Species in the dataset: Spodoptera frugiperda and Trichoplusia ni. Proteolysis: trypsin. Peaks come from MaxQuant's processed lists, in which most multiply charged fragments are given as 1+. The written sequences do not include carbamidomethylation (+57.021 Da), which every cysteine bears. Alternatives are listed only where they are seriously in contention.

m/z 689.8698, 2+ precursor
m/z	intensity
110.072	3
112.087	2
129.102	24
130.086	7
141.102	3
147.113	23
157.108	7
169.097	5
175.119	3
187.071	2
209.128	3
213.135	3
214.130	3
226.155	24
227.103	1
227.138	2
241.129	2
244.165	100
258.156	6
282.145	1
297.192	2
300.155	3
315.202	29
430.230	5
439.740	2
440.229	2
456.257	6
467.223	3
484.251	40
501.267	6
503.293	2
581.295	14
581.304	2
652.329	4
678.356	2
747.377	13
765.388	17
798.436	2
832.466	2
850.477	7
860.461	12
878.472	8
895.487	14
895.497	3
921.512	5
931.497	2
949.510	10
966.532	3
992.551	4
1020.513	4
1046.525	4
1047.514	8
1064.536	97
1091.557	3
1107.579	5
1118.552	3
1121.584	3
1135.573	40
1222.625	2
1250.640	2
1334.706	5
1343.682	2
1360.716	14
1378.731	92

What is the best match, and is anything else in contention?
RTPEPPSIADAPK
Match confidence: 0.99

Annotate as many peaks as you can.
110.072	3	?
112.087	2	Imm-R-NH3
129.102	24	y1-H2O
130.086	7	y1-NH3
141.102	3	int. AP-CO
147.113	23	y1
157.108	7	?
169.097	5	int. AP
175.119	3	?
187.071	2	int. AD
209.128	3	?
213.135	3	?
214.130	3	?
226.155	24	y2-H2O
227.103	1	int. PE
227.138	2	y2-NH3
241.129	2	b2-NH3
244.165	100	y2
258.156	6	b2
282.145	1	int. PPS
297.192	2	y3-H2O
300.155	3	int. IAD
315.202	29	y3
430.230	5	y4
439.740	2	b8²⁺
440.229	2	?
456.257	6	a4
467.223	3	b4-NH3
484.251	40	b4
501.267	6	y5
503.293	2	?
581.295	14	int. PPSIAD
581.304	2	b5
652.329	4	?
678.356	2	b6
747.377	13	b7-H2O
765.388	17	b7
798.436	2	y8
832.466	2	?
850.477	7	a8
860.461	12	b8-H2O
878.472	8	b8
895.487	14	y9
895.497	3	?
921.512	5	a9
931.497	2	b9-H2O
949.510	10	b9
966.532	3	?
992.551	4	?
1020.513	4	?
1046.525	4	b10-H2O
1047.514	8	b10-NH3
1064.536	97	b10
1091.557	3	?
1107.579	5	a11
1118.552	3	b11-NH3
1121.584	3	y11
1135.573	40	b11
1222.625	2	y12
1250.640	2	?
1334.706	5	?
1343.682	2	?
1360.716	14	?
1378.731	92	precursor

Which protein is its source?
Nuclear pore complex protein Nup93-like (LOC118273474, A0A9R0DR69, Spodoptera frugiperda), residues 157 to 169; it is shared, with other genes numbering 1.